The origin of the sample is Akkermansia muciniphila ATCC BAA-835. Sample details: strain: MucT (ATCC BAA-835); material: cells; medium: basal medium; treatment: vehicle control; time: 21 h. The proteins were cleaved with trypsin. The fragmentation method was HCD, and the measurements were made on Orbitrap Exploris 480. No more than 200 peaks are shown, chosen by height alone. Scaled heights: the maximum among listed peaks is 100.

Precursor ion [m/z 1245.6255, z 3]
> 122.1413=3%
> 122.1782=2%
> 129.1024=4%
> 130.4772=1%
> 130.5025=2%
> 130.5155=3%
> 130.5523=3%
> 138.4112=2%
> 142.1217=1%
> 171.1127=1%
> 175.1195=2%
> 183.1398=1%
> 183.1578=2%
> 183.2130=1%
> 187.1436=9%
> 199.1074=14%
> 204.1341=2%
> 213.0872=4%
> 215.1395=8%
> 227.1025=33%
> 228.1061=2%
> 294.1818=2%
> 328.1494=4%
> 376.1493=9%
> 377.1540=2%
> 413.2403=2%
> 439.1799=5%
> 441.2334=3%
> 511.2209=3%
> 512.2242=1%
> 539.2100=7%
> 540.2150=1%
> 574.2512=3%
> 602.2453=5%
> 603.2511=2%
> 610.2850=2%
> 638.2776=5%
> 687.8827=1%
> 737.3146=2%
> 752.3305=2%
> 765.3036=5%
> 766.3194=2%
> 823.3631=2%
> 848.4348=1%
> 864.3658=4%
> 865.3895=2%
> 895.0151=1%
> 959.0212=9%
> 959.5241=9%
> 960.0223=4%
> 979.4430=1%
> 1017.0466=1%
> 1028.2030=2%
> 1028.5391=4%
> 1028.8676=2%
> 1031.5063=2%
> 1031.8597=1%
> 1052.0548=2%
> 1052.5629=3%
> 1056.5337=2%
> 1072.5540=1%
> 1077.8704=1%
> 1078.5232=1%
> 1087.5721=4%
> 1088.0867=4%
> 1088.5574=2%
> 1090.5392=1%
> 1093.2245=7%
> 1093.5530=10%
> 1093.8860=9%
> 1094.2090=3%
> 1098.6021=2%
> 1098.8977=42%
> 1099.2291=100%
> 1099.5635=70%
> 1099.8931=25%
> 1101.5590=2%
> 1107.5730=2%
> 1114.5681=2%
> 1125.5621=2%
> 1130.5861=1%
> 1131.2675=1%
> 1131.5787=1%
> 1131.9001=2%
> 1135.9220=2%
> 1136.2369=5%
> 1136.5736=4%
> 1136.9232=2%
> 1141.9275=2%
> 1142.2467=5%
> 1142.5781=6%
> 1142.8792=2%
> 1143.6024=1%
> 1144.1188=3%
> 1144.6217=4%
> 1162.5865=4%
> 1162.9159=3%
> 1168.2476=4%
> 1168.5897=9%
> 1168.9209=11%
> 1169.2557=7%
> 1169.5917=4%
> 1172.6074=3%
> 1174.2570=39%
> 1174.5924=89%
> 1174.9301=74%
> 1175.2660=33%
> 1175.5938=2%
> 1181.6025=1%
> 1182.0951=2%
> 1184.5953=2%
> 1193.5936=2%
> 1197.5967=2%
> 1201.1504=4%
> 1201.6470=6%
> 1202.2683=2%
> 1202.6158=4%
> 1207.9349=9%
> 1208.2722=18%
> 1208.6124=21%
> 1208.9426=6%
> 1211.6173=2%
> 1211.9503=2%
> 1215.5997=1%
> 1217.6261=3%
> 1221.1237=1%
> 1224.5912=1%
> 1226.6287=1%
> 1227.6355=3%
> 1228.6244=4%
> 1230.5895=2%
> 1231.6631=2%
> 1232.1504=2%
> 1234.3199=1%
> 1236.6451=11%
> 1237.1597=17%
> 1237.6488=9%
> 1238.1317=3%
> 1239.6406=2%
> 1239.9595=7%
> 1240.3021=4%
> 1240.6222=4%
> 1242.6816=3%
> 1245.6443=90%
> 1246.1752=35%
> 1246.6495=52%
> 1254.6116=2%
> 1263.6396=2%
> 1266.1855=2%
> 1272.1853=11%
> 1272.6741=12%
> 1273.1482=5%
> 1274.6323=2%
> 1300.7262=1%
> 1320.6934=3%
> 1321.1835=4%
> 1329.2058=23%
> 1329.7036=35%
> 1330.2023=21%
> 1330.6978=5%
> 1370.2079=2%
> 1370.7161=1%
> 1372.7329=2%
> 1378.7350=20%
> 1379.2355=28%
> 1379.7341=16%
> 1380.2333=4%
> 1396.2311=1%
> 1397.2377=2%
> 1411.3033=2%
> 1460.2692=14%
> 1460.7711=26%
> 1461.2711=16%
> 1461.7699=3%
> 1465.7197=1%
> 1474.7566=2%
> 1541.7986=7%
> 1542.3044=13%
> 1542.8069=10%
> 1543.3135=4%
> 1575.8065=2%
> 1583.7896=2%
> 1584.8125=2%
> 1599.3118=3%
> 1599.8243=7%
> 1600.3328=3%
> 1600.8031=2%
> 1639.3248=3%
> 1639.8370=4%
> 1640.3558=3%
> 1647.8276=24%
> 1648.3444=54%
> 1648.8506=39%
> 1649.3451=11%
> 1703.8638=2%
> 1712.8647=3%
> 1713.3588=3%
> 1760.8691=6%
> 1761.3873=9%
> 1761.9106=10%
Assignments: 204.1341 y2 +GK; 1300.7262 y12; 959.0212 y17^2; 1052.0548 y19^2 +AD; 1087.5721 y20^2 +A; 1144.1188 y21^2 +L; 1201.1504 y22^2 +N; 1236.6451 y23^2 +A; 1272.1853 y24^2 +A; 1329.2058 y25^2 +N; 1378.7350 y26^2 +V; 1460.2692 y27^2 +Y; 1541.7986 y28^2 +Y; 1599.3118 y29^2 +D; 1647.8276 y30^2 +P; 1760.8691 y32^2 +PE; 1174.2570 y32^3; 1207.9349 y33^3 +T; 215.1395 b2 +IT; 441.2334 b4 +PE; 979.4430 b8; 1078.5232 b9 +V; 1465.7197 b26^2; 129.1024 y1-H2O; 1227.6355 y23-H2O^2; 1263.6396 y24-NH3^2; 1320.6934 y25-NH3^2; 1370.2079 y26-NH3^2; 1639.3248 y30-NH3^2; 1703.8638 y31-NH3^2; 294.1818 b3-H2O; 187.1436 a2; 413.2403 a4; 1239.6406 prec-H2O^3; 1239.9595 prec-NH3^3; 1245.6443 prec^3; 328.1494 internal TPE; 376.1493 internal PDY; 439.1799 internal PEPD; 539.2100 internal PDYY; 602.2453 internal PEPDY; 638.2776 internal PDYYV; 752.3305 internal PDYYVN; 377.1540 internal PDY 13C; 540.2150 internal PDYY 13C; 603.2511 internal PEPDY 13C; 959.5241 y17^2 13C; 960.0223 y17^2 13C2; 1052.5629 y19^2 13C; 1144.6217 y21^2 13C; 1174.5924 y32^3 13C; 1174.9301 y32^3 13C2; 1175.2660 y32^3 13C3; 1201.6470 y22^2 13C; 1208.2722 y33^3 13C; 1208.6124 y33^3 13C2; 1208.9426 y33^3 13C3; 1240.3021 prec-NH3^3 13C; 1321.1835 y25-NH3^2 13C; 1329.7036 y25^2 13C; 1330.2023 y25^2 13C2; 1330.6978 y25^2 13C3; 1370.7161 y26-NH3^2 13C; 1379.2355 y26^2 13C; 1379.7341 y26^2 13C2; 1380.2333 y26^2 13C3; 1460.7711 y27^2 13C; 1461.2711 y27^2 13C2; 1461.7699 y27^2 13C3; 1542.3044 y28^2 13C; 1542.8069 y28^2 13C2; 1543.3135 y28^2 13C3; 1599.8243 y29^2 13C; 1600.3328 y29^2 13C2; 1639.8370 y30-NH3^2 13C
Call: ITPEPDYYVNAANLAADEFLARNQRPAAAQFLGK [probable, 90%]
PTMs: none
Formula: C168H256N46O51
Precursor mass error: -8.2 ppm
Intensity explained: 51%
Cleavages seen: 18 of 33
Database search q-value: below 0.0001
Source protein: Alpha-2-macroglobulin domain protein (Amuc_1565, B2ULJ9)
Taxon: Akkermansia muciniphila
Order not fixed by the main ion series: P3-E4, A16-D17, E18-R22, N23-P26, A27-L32, G33-K34